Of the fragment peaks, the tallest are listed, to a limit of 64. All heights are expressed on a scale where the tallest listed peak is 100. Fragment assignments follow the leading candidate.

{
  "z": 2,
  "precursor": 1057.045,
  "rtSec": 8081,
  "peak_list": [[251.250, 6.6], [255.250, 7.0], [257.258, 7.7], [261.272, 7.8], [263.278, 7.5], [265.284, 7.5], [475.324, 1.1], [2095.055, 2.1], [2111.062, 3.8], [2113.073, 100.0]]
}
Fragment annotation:
- b2 +(tmtpro)-AV, 475.324
- p, 2113.073
Leading candidate: (tmtpro)-AVATQGAFNSWDWVTR
How sure: 60%
Other contenders: none of these (40%)
Neutral mass: 2112.075 Da

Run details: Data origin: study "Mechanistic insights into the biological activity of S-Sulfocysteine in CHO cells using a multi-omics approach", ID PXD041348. Source species: Cricetulus griseus. Recorded for this sample: run type: fraction series; strain: CHO-K1 GS; material: cells; extract: tryptic peptides, high pH reversed-phase fraction; fraction: fraction 4. The proteins were cleaved with trypsin. Mass spectrometer: timsTOF Pro.